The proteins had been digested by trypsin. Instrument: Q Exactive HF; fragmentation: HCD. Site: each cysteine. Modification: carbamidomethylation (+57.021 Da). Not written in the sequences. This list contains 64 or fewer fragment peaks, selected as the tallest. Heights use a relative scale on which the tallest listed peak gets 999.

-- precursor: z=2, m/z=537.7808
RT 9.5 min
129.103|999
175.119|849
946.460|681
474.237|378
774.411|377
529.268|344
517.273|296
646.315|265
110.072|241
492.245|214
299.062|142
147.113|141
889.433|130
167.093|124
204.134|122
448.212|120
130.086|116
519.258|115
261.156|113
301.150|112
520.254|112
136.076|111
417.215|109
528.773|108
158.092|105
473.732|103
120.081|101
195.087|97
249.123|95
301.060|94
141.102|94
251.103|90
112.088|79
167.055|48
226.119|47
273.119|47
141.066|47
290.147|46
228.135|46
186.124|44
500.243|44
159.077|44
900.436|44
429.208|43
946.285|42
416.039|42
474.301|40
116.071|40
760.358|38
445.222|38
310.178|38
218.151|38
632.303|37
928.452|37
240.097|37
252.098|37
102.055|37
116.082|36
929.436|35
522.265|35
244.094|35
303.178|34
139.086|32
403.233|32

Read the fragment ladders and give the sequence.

The 2+ precursor at m/z 537.7808 corresponds to a neutral mass of 1073.547 Da.

y series, C-terminal residue first, counted from water plus a proton (19.018):
y1 175.119: +156.101 = R
y2 290.147: +115.028 = D
y3 403.233: +113.086 = L/I
y4 517.273: +114.040 = N
y5 646.315: +129.042 = E
y6 774.411: +128.096 = K
y7 889.433: +115.022 = D
y8 946.460: +57.027 = G
What is left from the last y ion to MH+: 128.09 = K

Beginning at a proton (1.007), read the b ions from the N-terminus:
b2 186.124: +185.117 = possibly G + K
b3 301.150: +115.026 = D
b? 900.436: +599.286 = a gap, left open
MH+ less water exceeds the last b ion by 156.11, corresponding to R

The match is KGDKENLDR (calculated mass 1073.547 Da). Note that the steps do not separate L from I.

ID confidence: 99%
Assignments:
  175.119 y1
  290.147 y2
  403.233 y3
  517.273 y4
  646.315 y5
  774.411 y6
  889.433 y7
  445.222 y7++
  946.460 y8
  473.732 y8++
  186.124 b2
  301.150 b3
  900.436 b8
  158.092 y1-NH3
  273.119 y2-NH3
  500.243 y4-NH3
  928.452 y8-H2O
  929.436 y8-NH3
  528.773 precursor-H2O++
  529.268 precursor-NH3++
  228.135 int NL
  244.094 int EN
  102.055 imm. E
  112.088 imm. R-NH3